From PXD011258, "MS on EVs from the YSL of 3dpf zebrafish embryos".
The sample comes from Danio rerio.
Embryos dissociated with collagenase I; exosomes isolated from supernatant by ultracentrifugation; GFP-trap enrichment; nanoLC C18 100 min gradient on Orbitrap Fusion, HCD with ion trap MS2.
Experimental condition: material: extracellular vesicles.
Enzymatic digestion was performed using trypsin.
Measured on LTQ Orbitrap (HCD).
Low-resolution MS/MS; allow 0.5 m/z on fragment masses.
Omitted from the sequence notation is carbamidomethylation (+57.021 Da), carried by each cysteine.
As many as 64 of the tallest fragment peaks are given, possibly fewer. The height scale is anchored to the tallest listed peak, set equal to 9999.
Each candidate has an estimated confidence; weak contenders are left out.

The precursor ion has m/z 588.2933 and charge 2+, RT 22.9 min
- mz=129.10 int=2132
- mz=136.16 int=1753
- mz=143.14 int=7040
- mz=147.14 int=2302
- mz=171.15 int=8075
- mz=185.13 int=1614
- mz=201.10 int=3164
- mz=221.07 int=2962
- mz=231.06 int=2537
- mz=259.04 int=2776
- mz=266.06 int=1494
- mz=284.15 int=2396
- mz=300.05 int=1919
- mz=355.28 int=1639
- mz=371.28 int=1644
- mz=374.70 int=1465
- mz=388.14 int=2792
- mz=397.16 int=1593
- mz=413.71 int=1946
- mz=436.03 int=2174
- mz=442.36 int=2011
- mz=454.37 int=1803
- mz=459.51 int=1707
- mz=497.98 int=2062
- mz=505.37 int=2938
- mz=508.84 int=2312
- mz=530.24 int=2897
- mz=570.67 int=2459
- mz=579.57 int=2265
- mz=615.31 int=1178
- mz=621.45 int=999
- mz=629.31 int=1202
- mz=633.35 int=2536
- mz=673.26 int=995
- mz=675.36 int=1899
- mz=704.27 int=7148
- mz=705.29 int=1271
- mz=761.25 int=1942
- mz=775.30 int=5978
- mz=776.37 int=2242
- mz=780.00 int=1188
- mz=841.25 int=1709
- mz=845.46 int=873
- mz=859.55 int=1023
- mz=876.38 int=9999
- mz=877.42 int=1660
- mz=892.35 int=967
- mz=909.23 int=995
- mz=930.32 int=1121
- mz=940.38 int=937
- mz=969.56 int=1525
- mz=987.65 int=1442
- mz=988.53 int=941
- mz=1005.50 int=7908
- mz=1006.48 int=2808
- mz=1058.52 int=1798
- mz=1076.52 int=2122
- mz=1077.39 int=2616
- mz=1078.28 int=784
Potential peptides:
* VAETAAEEEVK | almost certain
Modified residues: none | Calculated mass: 1174.5717 Da | Precursor error: +0.3 ppm | Bonds covered: 8 of 10 | Source protein: ATP-binding cassette sub-family E member 1 isoform X1 (abce1, A0AC58IJC2)
Marked peaks: y1-18 (129.10), a2 (143.14), y1 (147.14), b2 (171.15), b3 (300.05), p-18^2 (579.57), y5-18 (615.31), y5 (633.35), y6 (704.27), y6 M+1 (705.29), y7 (775.30), y7 M+1 (776.37), y8 (876.38), y8 M+1 (877.42), b9 (930.32), y9 (1005.50), y9 M+1 (1006.48), y10-18 (1058.52), y10 (1076.52)